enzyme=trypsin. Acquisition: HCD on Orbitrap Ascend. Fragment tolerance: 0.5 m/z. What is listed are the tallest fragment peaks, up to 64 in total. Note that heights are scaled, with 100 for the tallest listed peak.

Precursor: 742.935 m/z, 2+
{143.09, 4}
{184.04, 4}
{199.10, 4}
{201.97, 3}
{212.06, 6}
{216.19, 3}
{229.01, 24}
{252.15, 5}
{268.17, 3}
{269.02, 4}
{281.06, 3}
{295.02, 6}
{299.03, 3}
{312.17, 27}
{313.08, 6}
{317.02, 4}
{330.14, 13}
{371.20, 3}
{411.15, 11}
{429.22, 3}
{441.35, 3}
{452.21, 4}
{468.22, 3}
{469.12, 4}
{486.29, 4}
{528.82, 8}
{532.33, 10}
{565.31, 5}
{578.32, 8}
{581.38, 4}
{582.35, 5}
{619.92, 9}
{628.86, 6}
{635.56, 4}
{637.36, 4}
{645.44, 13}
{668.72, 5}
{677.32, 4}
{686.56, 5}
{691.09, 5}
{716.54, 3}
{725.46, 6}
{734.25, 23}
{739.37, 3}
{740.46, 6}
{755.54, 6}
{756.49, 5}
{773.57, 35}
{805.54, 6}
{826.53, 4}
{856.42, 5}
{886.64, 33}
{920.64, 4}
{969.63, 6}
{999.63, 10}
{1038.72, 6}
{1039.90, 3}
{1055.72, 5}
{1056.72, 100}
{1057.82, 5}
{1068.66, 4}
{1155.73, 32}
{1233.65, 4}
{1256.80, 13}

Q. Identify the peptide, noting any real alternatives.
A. NNTVGLIQLNR[+10.0083]PK[+8.0142]
Estimated confidence: 99%
Could also be: n/a

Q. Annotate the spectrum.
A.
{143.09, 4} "?"
{184.04, 4} "?"
{199.10, 4} "?"
{201.97, 3} "?"
{212.06, 6} "b2-NH3"
{216.19, 3} "?"
{229.01, 24} "b2"
{252.15, 5} "y2"
{268.17, 3} "?"
{269.02, 4} "?"
{281.06, 3} "?"
{295.02, 6} "?"
{299.03, 3} "?"
{312.17, 27} "b3-H2O"
{313.08, 6} "?"
{317.02, 4} "?"
{330.14, 13} "b3"
{371.20, 3} "?"
{411.15, 11} "b4-H2O"
{429.22, 3} "b4"
{441.35, 3} "?"
{452.21, 4} "?"
{468.22, 3} "b5-H2O"
{469.12, 4} "b5-NH3"
{486.29, 4} "b5"
{528.82, 8} "y9²⁺"
{532.33, 10} "y4"
{565.31, 5} "?"
{578.32, 8} "y10²⁺"
{581.38, 4} "b6-H2O"
{582.35, 5} "b6-NH3"
{619.92, 9} "y11-H2O²⁺"
{628.86, 6} "y11²⁺"
{635.56, 4} "?"
{637.36, 4} "?"
{645.44, 13} "y5"
{668.72, 5} "?"
{677.32, 4} "?"
{686.56, 5} "?"
{691.09, 5} "?"
{716.54, 3} "?"
{725.46, 6} "?"
{734.25, 23} "parent-H2O²⁺"
{739.37, 3} "?"
{740.46, 6} "?"
{755.54, 6} "?"
{756.49, 5} "?"
{773.57, 35} "y6"
{805.54, 6} "?"
{826.53, 4} "?"
{856.42, 5} "?"
{886.64, 33} "y7"
{920.64, 4} "?"
{969.63, 6} "?"
{999.63, 10} "y8"
{1038.72, 6} "?"
{1039.90, 3} "?"
{1055.72, 5} "?"
{1056.72, 100} "y9"
{1057.82, 5} "y9+i"
{1068.66, 4} "?"
{1155.73, 32} "y10"
{1233.65, 4} "b11"
{1256.80, 13} "y11"

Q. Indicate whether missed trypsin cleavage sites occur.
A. None were missed.

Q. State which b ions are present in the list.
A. b2, b3, b4, b5 and b11.